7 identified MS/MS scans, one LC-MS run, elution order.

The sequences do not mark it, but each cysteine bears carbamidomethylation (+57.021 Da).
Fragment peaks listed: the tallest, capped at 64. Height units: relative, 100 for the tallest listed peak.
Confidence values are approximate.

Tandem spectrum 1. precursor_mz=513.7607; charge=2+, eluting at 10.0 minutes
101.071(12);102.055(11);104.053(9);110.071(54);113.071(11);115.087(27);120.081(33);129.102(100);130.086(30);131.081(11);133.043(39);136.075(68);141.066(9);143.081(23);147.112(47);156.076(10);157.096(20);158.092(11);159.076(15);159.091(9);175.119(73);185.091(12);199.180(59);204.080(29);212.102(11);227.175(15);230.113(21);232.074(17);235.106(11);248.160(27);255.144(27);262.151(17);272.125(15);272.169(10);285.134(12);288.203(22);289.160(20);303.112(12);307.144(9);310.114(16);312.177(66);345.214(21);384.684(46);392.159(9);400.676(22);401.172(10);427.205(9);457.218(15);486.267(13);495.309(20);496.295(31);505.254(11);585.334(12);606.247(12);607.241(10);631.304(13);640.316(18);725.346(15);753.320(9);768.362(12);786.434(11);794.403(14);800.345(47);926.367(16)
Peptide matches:
1. LLCNVDHR | 99%
Calculated mass: 1025.5076 Da | Mass error: -0.8 ppm | Matched intensity: 30% | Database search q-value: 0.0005 | Order taken from the database: N4-V5
Marked peaks: {"immonium H": 110.071, "immonium C(cam)": 133.043, "y1-NH3": 158.092, "y1": 175.119, "a2": 199.180, "b2": 227.175, "y2": 312.177, "y6-NH3++": 392.159, "y6++": 400.676, "y3": 427.205, "y7++": 457.218, "y5": 640.316, "y6": 800.345}

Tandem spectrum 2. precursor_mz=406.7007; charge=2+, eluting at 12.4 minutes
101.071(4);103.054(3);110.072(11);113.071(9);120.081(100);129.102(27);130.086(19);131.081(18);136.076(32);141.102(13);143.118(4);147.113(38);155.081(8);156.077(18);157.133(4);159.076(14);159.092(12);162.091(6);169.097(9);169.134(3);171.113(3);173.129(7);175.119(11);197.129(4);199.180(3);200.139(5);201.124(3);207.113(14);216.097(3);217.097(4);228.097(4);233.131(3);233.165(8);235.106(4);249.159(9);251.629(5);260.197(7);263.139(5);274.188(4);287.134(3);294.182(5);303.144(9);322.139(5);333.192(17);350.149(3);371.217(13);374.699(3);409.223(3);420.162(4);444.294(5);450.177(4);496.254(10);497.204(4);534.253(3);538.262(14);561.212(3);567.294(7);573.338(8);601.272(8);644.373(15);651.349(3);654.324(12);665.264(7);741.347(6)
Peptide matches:
1. ASSAYWK | 99%
Calculated mass: 811.3865 Da | Mass error: +0.5 ppm | Matched intensity: 34% | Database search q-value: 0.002 | Order taken from the database: A1-S2
Marked peaks: {"y1-H2O": 129.102, "y1-NH3": 130.086, "a2": 131.081, "immonium Y": 136.076, "y1": 147.113, "b2": 159.076, "immonium W": 159.092, "b3-H2O": 228.097, "SAY internal": 322.139, "y2": 333.192, "y3": 496.254, "y4": 567.294, "y5": 654.324}

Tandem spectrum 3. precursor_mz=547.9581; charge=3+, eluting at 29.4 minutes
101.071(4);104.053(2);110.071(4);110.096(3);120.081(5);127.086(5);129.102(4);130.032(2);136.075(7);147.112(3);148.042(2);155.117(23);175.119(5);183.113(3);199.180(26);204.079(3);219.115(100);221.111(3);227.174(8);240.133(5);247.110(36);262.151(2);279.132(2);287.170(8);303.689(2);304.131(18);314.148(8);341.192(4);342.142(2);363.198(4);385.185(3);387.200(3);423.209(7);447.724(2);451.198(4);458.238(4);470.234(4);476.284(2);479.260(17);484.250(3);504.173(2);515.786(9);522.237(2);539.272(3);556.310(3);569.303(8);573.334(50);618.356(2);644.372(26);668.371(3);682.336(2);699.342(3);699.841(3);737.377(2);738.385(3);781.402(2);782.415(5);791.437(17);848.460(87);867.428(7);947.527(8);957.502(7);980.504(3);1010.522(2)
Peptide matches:
1. IIQNYDINVVEGHK | 90%
Calculated mass: 1640.8522 Da | Mass error: +0.2 ppm | Matched intensity: 14% | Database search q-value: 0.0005 | Order taken from the database: Q3-Y5, D6-I7, G12-H13
Marked peaks: {"immonium Q": 101.071, "immonium H": 110.071, "y1-H2O": 129.102, "immonium Y": 136.075, "y1": 147.112, "a2": 199.180, "b2": 227.174, "y3": 341.192, "y4": 470.234, "y5": 569.303, "y6": 668.371, "y12-H2O++": 699.342, "y12-H2O++ M+1": 699.841, "y7": 782.415, "y9": 1010.522}

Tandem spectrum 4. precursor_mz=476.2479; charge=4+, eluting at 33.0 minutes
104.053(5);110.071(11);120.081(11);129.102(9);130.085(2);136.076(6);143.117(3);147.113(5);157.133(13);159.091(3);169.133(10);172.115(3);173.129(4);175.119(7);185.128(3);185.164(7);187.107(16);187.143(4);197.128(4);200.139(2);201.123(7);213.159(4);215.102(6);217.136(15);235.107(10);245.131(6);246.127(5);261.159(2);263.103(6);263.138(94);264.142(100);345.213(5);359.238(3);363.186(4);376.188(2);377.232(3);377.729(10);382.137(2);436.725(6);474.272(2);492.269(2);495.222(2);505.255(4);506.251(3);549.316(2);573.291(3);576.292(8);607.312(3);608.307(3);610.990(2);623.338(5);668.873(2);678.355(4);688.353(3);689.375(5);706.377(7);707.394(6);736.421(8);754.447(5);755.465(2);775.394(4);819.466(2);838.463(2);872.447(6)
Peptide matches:
1. ALDEHLITHPSDVDALR | 90%
Calculated mass: 1900.9643 Da | Mass error: -0.9 ppm | Matched intensity: 13% | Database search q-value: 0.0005 | Order taken from the database: D3-H5, L6-T8, D12-V13, A15-L16
Marked peaks: {"immonium H": 110.071, "a2": 157.133, "y1": 175.119, "b2": 185.128, "y3": 359.238, "y8++": 436.725, "y4": 474.272, "y9++": 505.255, "y15+++": 573.291, "y16+++": 610.990, "y12++": 668.873, "y6": 688.353, "y7": 775.394, "y8": 872.447}

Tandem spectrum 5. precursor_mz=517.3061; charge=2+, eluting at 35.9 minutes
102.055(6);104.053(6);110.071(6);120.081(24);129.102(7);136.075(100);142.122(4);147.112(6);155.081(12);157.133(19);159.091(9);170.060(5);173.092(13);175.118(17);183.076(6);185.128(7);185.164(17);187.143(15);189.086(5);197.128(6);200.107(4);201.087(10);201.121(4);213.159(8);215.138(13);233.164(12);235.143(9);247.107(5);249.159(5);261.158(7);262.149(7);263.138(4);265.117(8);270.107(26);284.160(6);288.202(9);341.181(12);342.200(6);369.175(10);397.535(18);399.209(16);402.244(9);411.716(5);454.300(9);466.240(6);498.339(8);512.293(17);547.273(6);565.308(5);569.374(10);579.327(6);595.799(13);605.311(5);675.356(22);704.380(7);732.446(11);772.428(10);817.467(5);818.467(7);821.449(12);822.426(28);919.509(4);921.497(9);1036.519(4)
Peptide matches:
1. IVEILGAYR | 98%
Calculated mass: 1032.5968 Da | Mass error: +0.8 ppm | Matched intensity: 25% | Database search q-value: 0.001 | Order taken from the database: I1-V2, G6-Y8
Marked peaks: {"immonium E": 102.055, "immonium Y": 136.075, "y1": 175.118, "a2": 185.164, "b2": 213.159, "b3": 342.200, "y4": 466.240, "y5": 579.327, "y7": 821.449}

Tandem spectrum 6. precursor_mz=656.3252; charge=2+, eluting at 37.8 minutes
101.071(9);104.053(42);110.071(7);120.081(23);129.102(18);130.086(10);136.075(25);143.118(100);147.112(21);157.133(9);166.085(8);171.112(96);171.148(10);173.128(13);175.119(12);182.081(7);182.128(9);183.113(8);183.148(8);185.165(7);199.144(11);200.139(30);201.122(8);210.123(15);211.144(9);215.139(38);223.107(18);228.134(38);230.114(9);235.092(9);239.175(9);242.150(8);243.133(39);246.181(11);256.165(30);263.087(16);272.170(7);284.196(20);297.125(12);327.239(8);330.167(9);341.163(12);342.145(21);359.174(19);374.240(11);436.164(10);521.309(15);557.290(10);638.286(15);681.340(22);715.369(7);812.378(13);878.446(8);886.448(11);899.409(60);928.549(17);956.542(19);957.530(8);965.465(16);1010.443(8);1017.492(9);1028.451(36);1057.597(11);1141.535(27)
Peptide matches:
1. AVLESMCFQVK | 99%
Calculated mass: 1310.6363 Da | Mass error: -0.3 ppm | Matched intensity: 60% | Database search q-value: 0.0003 | Order taken from the database: A1-V2
Marked peaks: {"immonium Q": 101.071, "immonium M": 104.053, "immonium F": 120.081, "y1-H2O": 129.102, "y1-NH3": 130.086, "a2": 143.118, "y1": 147.112, "b2": 171.112, "QV-CO internal": 200.139, "LE-CO internal": 215.139, "QV internal": 228.134, "LE internal": 243.133, "y2": 246.181, "b3": 284.196, "LES internal": 330.167, "y3": 374.240, "CFQ internal": 436.164, "y4": 521.309, "y5": 681.340, "y6": 812.378, "y7": 899.409, "y8-H2O": 1010.443, "y8": 1028.451, "y9": 1141.535}

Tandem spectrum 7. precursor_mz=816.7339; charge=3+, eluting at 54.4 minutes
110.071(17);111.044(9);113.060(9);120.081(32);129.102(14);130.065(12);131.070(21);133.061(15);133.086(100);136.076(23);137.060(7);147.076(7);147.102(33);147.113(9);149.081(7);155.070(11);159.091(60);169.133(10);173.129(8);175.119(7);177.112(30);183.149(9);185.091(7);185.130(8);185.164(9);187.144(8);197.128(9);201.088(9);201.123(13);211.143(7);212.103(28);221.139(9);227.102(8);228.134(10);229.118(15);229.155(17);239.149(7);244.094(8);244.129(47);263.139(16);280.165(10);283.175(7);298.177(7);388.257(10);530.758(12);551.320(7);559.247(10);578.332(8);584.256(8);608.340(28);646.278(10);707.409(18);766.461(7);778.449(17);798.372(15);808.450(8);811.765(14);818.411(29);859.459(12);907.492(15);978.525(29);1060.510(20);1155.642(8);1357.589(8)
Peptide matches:
1. DKEWSPEELDQIAEAVGYGALK | 99%
Calculated mass: 2447.1856 Da | Mass error: -2.4 ppm | Matched intensity: 33% | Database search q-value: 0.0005 | Order taken from the database: D1-K2, E3-W4, P6-Q11, G19-L21
Marked peaks: {"y1-H2O": 129.102, "immonium Y": 136.076, "y1": 147.113, "immonium W": 159.091, "b2-NH3": 227.102, "AVG internal": 228.134, "b2": 244.129, "y4": 388.257, "y5": 551.320, "b4": 559.247, "PEELD internal": 584.256, "y6": 608.340, "b5": 646.278, "y7": 707.409, "y8": 778.449, "y9": 907.492, "y10": 978.525, "b11": 1357.589}

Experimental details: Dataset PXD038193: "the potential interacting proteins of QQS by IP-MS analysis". Organism of origin: Arabidopsis thaliana. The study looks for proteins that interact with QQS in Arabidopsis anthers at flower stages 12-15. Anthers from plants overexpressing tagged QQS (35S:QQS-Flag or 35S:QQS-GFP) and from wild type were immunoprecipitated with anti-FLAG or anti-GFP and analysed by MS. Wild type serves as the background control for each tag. Sample details: material: anthers; time: flower stage 12-15; genotype: QQS overexpression (35S:QQS-Flag); extract: anti-FLAG immunoprecipitation. The protease used was trypsin. Acquisition: HCD on LTQ.